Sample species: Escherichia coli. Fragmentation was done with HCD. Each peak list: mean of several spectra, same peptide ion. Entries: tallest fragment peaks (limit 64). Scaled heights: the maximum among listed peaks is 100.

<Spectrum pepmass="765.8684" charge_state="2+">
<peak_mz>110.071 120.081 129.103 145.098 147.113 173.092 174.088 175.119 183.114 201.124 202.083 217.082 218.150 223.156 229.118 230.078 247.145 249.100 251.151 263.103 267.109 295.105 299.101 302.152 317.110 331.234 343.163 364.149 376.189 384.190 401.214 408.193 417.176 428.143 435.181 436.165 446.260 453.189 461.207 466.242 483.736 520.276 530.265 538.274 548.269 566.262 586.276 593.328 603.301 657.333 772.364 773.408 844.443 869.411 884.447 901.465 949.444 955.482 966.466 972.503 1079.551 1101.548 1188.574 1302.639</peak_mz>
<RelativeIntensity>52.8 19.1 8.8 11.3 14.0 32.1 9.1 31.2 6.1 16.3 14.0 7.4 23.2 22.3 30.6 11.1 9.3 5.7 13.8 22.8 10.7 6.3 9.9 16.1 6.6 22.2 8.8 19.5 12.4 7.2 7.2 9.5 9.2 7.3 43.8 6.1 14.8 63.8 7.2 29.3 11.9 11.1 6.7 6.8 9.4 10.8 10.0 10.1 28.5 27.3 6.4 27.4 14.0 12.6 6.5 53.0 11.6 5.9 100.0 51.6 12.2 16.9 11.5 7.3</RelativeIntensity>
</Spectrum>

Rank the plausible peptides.
LDNSEAGAGLHGSFR
P(correct): 99%
Competing matches: none

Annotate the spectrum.
y9 901.465, imm H 110.071, y10 972.503, y1 175.119, b2 229.118, y4 466.242, y5 603.301, y7 773.408, imm F 120.081, y11 1101.548, a2 201.124, y8 844.443, y12 1188.574, y5-NH3 586.276, int(DNS-H2O) 299.101, b3 343.163, int(DNS) 317.110, y9-NH3 884.447, y10-NH3 955.482